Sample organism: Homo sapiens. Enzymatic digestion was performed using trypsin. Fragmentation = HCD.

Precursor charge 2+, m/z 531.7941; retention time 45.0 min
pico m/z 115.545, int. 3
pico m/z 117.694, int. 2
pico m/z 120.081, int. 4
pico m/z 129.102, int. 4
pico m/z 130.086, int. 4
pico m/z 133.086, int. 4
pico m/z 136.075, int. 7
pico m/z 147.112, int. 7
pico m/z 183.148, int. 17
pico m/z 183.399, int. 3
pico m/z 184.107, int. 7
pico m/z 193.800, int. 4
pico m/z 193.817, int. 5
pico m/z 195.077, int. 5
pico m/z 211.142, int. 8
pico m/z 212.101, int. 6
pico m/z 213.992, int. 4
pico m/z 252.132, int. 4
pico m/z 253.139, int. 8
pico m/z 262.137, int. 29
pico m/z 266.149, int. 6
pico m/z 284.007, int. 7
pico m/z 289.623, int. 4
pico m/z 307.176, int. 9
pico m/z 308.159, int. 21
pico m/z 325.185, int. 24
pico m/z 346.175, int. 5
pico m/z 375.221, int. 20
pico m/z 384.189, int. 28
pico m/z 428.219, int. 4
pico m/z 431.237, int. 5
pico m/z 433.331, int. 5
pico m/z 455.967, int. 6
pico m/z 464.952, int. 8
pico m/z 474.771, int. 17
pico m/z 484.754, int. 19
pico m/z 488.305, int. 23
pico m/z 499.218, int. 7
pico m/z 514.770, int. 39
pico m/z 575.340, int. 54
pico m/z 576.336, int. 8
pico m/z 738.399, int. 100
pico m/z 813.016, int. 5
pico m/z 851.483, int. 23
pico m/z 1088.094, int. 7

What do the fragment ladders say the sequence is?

The precursor ion (m/z 531.7941, charge 2+) has a neutral mass of 1061.574 Da.

y ions in order from the C-terminus, measured from water plus a proton (19.018):
y1 147.112: +128.094 = K
y2 262.137: +115.025 = D
y3 375.221: +113.084 = L/I
y4 488.305: +113.084 = L/I
y5 575.340: +87.035 = S
y6 738.399: +163.059 = Y
y7 851.483: +113.084 = L/I
MH+ exceeds the last y ion by 211.10, corresponding to tentatively N + P, order unknown

b ladder as read from the N-terminus, with a proton (1.007) as the base:
b2 212.101: +211.094 = tentatively N + P, order unknown
b3 325.185: +113.084 = L/I

Result: <211.094>LYSLLDK, incomplete where a mass is shown. L = Leu or Ile.

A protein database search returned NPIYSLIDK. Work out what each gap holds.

Gap 211.094 -> NP (211.096)
Whole peptide: calculated 1061.576 Da, measured 1061.574.

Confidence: 99%
Matched peaks: y6 = 738.399, y5 = 575.340, y2 = 262.137, b3 = 325.185, y4 = 488.305, y7 = 851.483, b3-NH3 = 308.159, y3 = 375.221, y8 2+ = 474.771, internal PI-CO = 183.148, b3-H2O = 307.176, internal PI = 211.142, Imm-Y = 136.075, y1 = 147.112, a2 = 184.107, b2 = 212.101, b2-NH3 = 195.077, y1-H2O = 129.102, y1-NH3 = 130.086